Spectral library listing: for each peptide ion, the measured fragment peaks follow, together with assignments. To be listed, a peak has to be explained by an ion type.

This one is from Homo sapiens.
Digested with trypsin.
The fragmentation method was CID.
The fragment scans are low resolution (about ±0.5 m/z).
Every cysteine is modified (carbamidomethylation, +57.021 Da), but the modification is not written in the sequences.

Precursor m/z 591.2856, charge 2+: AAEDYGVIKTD
235.16	31	y2
363.38	54	y3
364.37	11	y3+i
387.35	11	b4
474.58	12	b9^2
476.36	32	y4
477.37	9	y4+i
520.48	22	y9^2
525.03	44	b10^2
550.31	22	b5
551.32	6	b5+i
582.47	100	precursor-H2O^2
632.49	19	y6
633.51	10	y6+i
706.41	31	b7
707.44	15	b7+i
795.69	11	y7
796.64	7	y7+i
819.56	69	b8
820.54	32	b8+i
910.67	7	y8
947.66	57	b9
948.64	27	b9+i
1048.70	6	b10
Reliability: 99%